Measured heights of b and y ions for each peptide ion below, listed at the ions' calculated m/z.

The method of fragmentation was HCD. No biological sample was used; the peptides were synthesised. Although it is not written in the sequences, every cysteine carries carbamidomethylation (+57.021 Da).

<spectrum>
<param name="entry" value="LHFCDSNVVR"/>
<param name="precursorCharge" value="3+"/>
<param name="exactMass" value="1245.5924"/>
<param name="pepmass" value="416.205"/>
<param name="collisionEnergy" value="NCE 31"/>
<mz_array>175.119 251.150 274.187 373.256 398.219 425.198 487.299 558.249 574.331 673.276 689.358 760.308 874.351</mz_array>
<intensity_array>100 76 97 66 33 4 49 14 14 21 4 7 10</intensity_array>
<annotation>"y1" "b2" "y2" "y3" "b3" "y7²⁺" "y4" "b4" "y5" "b5" "y6" "b6" "b7"</annotation>
</spectrum>

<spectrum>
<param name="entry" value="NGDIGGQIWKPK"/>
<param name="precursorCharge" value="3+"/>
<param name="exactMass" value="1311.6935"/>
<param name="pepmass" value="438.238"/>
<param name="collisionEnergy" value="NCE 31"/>
<mz_array>147.113 172.072 244.166 279.674 287.099 336.216 372.261 400.183 400.245 428.756 457.266 513.808 558.340 571.322 599.833 671.424 799.482 856.504 913.525</mz_array>
<intensity_array>29 27 100 3 21 2 39 4 3 17 87 22 76 3 4 43 3 8 31</intensity_array>
<annotation>"y1" "b2" "y2" "y4²⁺" "b3" "y5²⁺" "y3" "b4" "y6²⁺" "y7²⁺" "y8²⁺" "y9²⁺" "y4" "y10²⁺" "y11²⁺" "y5" "y6" "y7" "y8"</annotation>
</spectrum>

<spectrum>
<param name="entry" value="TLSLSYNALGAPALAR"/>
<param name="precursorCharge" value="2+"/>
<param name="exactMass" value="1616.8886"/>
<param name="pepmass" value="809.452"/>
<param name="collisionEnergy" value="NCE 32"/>
<mz_array>175.119 215.139 246.156 302.171 359.240 415.255 430.277 502.287 527.330 598.367 602.328 655.389 768.473 779.393 839.510 850.430 953.553 963.515 1020.536 1091.573 1116.616 1203.648 1316.732 1403.764</mz_array>
<intensity_array>11 30 8 26 4 2 2 3 53 17 1 100 56 1 37 5 53 1 1 1 34 47 7 14</intensity_array>
<annotation>"y1" "b2" "y2" "b3" "y3" "b4" "y4" "b5" "y5" "y6" "y12²⁺" "y7" "y8" "b7" "y9" "b8" "y10" "b9" "b10" "b11" "y11" "y12" "y13" "y14"</annotation>
</spectrum>

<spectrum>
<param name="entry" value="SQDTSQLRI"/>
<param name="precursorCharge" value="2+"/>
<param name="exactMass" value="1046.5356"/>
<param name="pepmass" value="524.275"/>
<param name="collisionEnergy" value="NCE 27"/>
<mz_array>132.102 216.098 288.203 308.692 331.125 359.216 401.287 416.730 432.173 458.728 480.759 519.205 529.346 616.378 647.263 717.425 760.347 832.452 916.448 960.511</mz_array>
<intensity_array>1 49 9 1 13 1 8 1 5 4 3 1 8 22 1 28 1 100 1 1</intensity_array>
<annotation>"y1" "b2" "y2" "y5²⁺" "b3" "y6²⁺" "y3" "y7²⁺" "b4" "b8²⁺" "y8²⁺" "b5" "y4" "y5" "b6" "y6" "b7" "y7" "b8" "y8"</annotation>
</spectrum>

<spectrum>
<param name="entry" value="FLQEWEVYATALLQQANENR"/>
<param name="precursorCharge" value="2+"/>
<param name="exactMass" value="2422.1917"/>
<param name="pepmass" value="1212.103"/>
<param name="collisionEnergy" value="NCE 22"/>
<mz_array>175.119 261.160 289.162 389.218 418.204 518.261 532.247 603.284 704.340 731.343 746.381 833.383 859.402 932.451 953.476 972.486 1017.998 1082.027 1085.570 1095.515 1138.569 1156.607 1166.552 1257.655 1267.599 1328.692 1338.636 1451.721 1491.755 1564.805 1590.823 1692.863 1719.866 1820.922 1891.959 1905.945</mz_array>
<intensity_array>14 3 23 13 17 23 48 44 23 63 3 35 100 58 2 76 1 8 65 35 4 49 38 58 21 55 15 26 57 18 18 5 12 4 4 4</intensity_array>
<annotation>"y1" "b2" "y2" "b3" "y3" "b4" "y4" "y5" "b5" "y6" "y13²⁺" "b6" "y7" "b7" "y16²⁺" "y8" "y17²⁺" "y18²⁺" "y9" "b8" "y19²⁺" "y10" "b9" "y11" "b10" "y12" "b11" "b12" "y13" "b13" "y14" "b14" "y15" "b15" "b16" "y16"</annotation>
</spectrum>

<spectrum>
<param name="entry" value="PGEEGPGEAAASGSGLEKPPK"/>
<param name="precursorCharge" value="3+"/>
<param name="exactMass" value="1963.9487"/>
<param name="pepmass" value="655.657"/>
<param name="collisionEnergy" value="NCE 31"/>
<mz_array>147.113 155.081 171.113 244.166 284.124 341.218 384.734 413.167 456.761 469.313 500.277 535.796 598.356 748.391 753.305 768.461 776.902 824.342 841.423 855.493 895.379 912.515 934.455 966.416 999.547 1070.584</mz_array>
<intensity_array>26 25 13 17 36 100 13 44 19 24 44 14 17 23 53 29 43 70 37 21 59 54 31 27 67 34</intensity_array>
<annotation>"y1" "b2" "y3²⁺" "y2" "b3" "y3" "y7²⁺" "b4" "y9²⁺" "y4" "y10²⁺" "y11²⁺" "y5" "y16²⁺" "b8" "y7" "y17²⁺" "b9" "y18²⁺" "y8" "b10" "y9" "y20²⁺" "b11" "y10" "y11"</annotation>
</spectrum>

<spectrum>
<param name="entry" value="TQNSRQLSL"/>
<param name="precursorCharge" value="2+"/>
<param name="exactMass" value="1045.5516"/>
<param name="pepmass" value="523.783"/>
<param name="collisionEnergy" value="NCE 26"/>
<mz_array>132.102 219.134 230.114 332.218 344.156 358.178 409.230 414.720 431.188 458.236 460.277 473.259 587.290 616.378 703.410 715.348 817.453 828.432 915.464 945.511</mz_array>
<intensity_array>8 42 51 3 3 13 1 16 1 27 2 6 6 5 15 14 100 45 9 2</intensity_array>
<annotation>"y1" "y2" "b2" "y3" "b3" "b6²⁺" "y7²⁺" "b7²⁺" "b4" "b8²⁺" "y4" "y8²⁺" "b5" "y5" "y6" "b6" "y7" "b7" "b8" "y8"</annotation>
</spectrum>

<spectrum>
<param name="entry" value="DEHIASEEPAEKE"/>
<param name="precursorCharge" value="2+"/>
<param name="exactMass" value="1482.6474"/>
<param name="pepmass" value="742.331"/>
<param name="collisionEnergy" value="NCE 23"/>
<mz_array>148.060 245.077 276.155 382.136 405.198 456.191 476.235 495.220 495.225 504.717 540.236 566.257 573.288 604.757 620.296 653.289 668.804 684.818 702.330 782.332 831.373 911.374 918.405 989.442 1008.427 1079.464 1102.526 1208.507 1239.585</mz_array>
<intensity_array>2 2 44 100 13 1 4 81 81 4 3 46 67 4 97 10 13 35 16 13 10 49 35 78 2 11 27 25 1</intensity_array>
<annotation>"y1" "b2" "y2" "b3" "y3" "b8²⁺" "y4" "b4" "y9²⁺" "b9²⁺" "b10²⁺" "b5" "y5" "b11²⁺" "y11²⁺" "b6" "b12²⁺" "y12²⁺" "y6" "b7" "y7" "b8" "y8" "y9" "b9" "b10" "y10" "b11" "y11"</annotation>
</spectrum>

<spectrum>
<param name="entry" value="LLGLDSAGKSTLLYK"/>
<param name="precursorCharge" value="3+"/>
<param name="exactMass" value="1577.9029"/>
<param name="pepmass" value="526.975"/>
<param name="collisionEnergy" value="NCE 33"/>
<mz_array>147.113 227.175 284.197 310.176 423.260 455.274 490.792 534.308 536.344 591.822 599.340 637.392 648.364 676.875 724.424 733.417 852.519 909.540 980.578 1043.573 1067.609 1156.657 1182.636</mz_array>
<intensity_array>14 18 5 22 5 1 3 16 2 17 1 2 8 100 10 30 3 14 6 9 5 2 5</intensity_array>
<annotation>"y1" "b2" "b3" "y2" "y3" "y8²⁺" "y9²⁺" "y10²⁺" "y4" "y11²⁺" "b6" "y5" "y12²⁺" "y13²⁺" "y6" "y14²⁺" "y7" "y8" "y9" "b11" "y10" "b12" "y11"</annotation>
</spectrum>

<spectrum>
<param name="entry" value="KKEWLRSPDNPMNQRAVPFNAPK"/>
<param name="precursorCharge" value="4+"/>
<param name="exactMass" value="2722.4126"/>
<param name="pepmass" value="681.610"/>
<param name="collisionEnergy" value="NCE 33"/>
<mz_array>129.102 147.113 244.166 257.197 315.203 337.187 386.240 418.891 421.256 429.246 464.772 490.594 570.812 572.319 576.314 599.302 621.341 627.656 627.833 651.336 673.367 676.359 680.346 684.358 686.861 716.709 718.041 735.388 741.880 765.732 772.435 780.067 792.409 798.901 803.746 823.081 827.425 843.472 849.923 859.776 862.930 865.780 898.449 940.981 941.965 976.500 1020.016 1026.034 1140.616 1148.094 1205.116 1241.675</mz_array>
<intensity_array>72 17 100 8 14 1 3 1 1 3 1 1 9 1 1 1 1 2 6 3 14 2 2 14 1 5 4 5 2 7 1 13 10 1 9 33 4 1 1 1 1 24 8 1 2 1 1 7 2 4 2 1</intensity_array>
<annotation>"b2²⁺" "y1" "y2" "b2" "y3" "y6²⁺" "b3" "b10³⁺" "b6²⁺" "y4" "b7²⁺" "y13³⁺" "b9²⁺" "b4" "y5" "y16³⁺" "y11²⁺" "b15³⁺" "b10²⁺" "b16³⁺" "y6" "b11²⁺" "y18³⁺" "b17³⁺" "y12²⁺" "b18³⁺" "y19³⁺" "y13²⁺" "b12²⁺" "b19³⁺" "y7" "y20³⁺" "y14²⁺" "b13²⁺" "b20³⁺" "y21³⁺" "b21³⁺" "y8" "y15²⁺" "b22³⁺" "b14²⁺" "y22³⁺" "y16²⁺" "b15²⁺" "y17²⁺" "b16²⁺" "y18²⁺" "b17²⁺" "b9" "b19²⁺" "b20²⁺" "y11"</annotation>
</spectrum>

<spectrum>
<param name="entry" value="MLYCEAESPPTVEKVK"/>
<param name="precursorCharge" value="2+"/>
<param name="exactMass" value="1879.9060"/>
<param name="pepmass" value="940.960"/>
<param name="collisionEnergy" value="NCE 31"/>
<mz_array>147.113 245.132 408.195 503.319 800.488 818.898 897.540 984.572 1113.615 1184.652 1313.695</mz_array>
<intensity_array>6 20 9 8 8 12 100 49 25 25 11</intensity_array>
<annotation>"y1" "b2" "b3" "y4" "y7" "y14²⁺" "y8" "y9" "y10" "y11" "y12"</annotation>
</spectrum>

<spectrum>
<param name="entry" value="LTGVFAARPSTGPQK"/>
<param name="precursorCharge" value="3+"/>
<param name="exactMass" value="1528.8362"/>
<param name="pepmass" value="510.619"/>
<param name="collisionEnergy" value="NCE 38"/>
<mz_array>147.113 215.139 272.160 275.171 357.693 371.229 372.224 429.246 435.743 471.262 506.780 530.293 580.315 617.325 629.849 658.359 692.373 708.883 714.378 870.479 941.516 1012.553 1159.622 1258.690</mz_array>
<intensity_array>52 53 8 7 2 2 33 25 4 12 40 13 100 4 13 61 2 34 44 14 34 48 47 2</intensity_array>
<annotation>"y1" "b2" "b3" "y2" "y7²⁺" "b4" "y3" "y4" "y8²⁺" "y9²⁺" "y10²⁺" "y5" "y11²⁺" "y6" "y12²⁺" "y13²⁺" "b14²⁺" "y14²⁺" "y7" "y8" "y9" "y10" "y11" "y12"</annotation>
</spectrum>